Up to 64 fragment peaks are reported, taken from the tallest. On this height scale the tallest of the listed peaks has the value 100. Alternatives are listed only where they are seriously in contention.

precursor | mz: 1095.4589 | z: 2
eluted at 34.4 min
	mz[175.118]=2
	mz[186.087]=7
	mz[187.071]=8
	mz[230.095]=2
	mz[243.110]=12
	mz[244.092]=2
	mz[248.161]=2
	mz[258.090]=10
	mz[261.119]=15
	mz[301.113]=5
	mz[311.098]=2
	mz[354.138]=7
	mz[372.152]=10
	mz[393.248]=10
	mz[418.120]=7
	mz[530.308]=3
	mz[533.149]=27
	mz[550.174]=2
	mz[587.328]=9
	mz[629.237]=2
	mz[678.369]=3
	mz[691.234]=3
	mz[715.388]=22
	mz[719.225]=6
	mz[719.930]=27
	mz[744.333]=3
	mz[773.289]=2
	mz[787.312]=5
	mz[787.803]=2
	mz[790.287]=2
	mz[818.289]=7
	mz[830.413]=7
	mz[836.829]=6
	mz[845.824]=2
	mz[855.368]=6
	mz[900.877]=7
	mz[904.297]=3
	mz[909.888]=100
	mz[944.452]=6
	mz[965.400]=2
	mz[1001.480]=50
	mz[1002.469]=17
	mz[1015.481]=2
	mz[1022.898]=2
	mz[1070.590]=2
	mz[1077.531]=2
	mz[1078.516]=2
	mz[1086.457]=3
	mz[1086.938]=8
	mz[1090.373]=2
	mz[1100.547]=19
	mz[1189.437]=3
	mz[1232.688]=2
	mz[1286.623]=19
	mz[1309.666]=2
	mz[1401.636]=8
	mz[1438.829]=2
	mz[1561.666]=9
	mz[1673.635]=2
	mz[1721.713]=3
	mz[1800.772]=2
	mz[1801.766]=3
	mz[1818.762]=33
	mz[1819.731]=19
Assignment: ADGQPC(cam)C(cam)DWVGNDGAGHFVK
Probability: 99%
Lower-ranked matches: -
Formula: C92H132N28O31S2 | Monoisotopic mass: 2188.9055 Da | Precursor mass error: -1.0 ppm | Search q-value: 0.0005 | Protein: 6-phosphogluconate dehydrogenase, decarboxylating (PSYICH_LOCUS13550, A0A9P0D8A9) | Organism: Psylliodes chrysocephalus | Order not shown by the fragments: A1-D2, G14-A15, F18-K20
Marked peaks: {"int(GQ)": 186.087, "b2": 187.071, "int(PC(cam)-CO)": 230.095, "b3": 244.092, "int(PC(cam))": 258.090, "int(DGQ)": 301.113, "b4-H2O": 354.138, "b4": 372.152, "y3": 393.248, "int(PC(cam)C(cam))": 418.120, "y4": 530.308, "int(PC(cam)C(cam)D)": 533.149, "y5": 587.328, "b6": 629.237, "y7": 715.388, "int(PC(cam)C(cam)DW)": 719.225, "int(PC(cam)C(cam)DWV)": 818.289, "y8": 830.413, "y16-H2O^2": 900.877, "b8": 904.297, "y16^2": 909.888, "y9": 944.452, "y17-NH3^2": 965.400, "y10": 1001.480, "precursor-H2O^2": 1086.457, "precursor-NH3^2": 1086.938, "b9": 1090.373, "y11": 1100.547, "b10": 1189.437, "y12": 1286.623, "y13": 1401.636, "y14": 1561.666, "y15": 1721.713, "y16-H2O": 1800.772, "y16-H2O M+1": 1801.766, "y16": 1818.762}

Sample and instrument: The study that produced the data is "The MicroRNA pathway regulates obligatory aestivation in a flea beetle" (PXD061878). Organism: Psylliodes chrysocephalus. Sample details: material: whole body, adult females (pool of 4). Proteolysis: trypsin. Note that the data were acquired on Q Exactive with HCD fragmentation.